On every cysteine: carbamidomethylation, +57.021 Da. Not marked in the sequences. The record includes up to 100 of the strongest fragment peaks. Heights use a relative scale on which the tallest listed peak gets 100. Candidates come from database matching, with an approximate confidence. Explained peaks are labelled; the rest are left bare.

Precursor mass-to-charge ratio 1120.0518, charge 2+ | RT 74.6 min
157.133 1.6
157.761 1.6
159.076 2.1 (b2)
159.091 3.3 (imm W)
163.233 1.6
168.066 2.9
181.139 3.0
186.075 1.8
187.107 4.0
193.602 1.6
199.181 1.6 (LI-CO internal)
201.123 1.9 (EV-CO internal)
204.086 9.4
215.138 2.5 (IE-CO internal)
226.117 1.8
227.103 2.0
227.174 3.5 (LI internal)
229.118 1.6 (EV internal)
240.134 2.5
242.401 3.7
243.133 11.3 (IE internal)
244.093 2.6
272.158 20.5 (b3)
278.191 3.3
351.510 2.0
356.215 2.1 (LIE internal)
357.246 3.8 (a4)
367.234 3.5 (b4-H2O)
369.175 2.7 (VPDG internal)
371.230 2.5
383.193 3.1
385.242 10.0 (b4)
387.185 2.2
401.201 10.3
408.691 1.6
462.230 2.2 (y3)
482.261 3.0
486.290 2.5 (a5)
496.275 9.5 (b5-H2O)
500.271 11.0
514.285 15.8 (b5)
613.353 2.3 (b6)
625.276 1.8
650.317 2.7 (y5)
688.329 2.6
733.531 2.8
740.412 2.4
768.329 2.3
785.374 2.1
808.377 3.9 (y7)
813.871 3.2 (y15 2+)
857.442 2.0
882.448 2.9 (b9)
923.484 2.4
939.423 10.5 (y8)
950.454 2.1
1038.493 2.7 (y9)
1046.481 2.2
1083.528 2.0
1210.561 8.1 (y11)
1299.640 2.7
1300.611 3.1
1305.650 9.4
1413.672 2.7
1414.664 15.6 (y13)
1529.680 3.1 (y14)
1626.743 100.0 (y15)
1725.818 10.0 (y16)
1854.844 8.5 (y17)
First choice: SALIEVPDGFTAVMSASTWEK
Posterior probability: 0.99
Modified residues: none; Formula: C100H155N23O33S; Calculated monoisotopic mass: 2238.0878 Da; Error: +0.5 ppm; Explained intensity: 69%; Bonds covered: 14 of 20; Protein's organism: Homo sapiens; Residues whose order the peaks leave open: S1-A2, T11-A12, S15-A16, S17-T18, W19-K21

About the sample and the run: The sample derives from Homo sapiens. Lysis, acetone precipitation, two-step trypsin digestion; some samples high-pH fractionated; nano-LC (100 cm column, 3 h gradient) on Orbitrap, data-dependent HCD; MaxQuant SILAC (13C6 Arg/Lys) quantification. Sample conditions: strain: HCA2-hTert; material: primary fibroblasts; genotype: wild type; treatment: heavy SILAC labeling (13C6 Arg, 13C6 Lys); time: 4 days of labeling; medium: SILAC MEM with 15% dialyzed FBS; setting: confluent quiescent culture; fraction: 6. Dissociation method: HCD.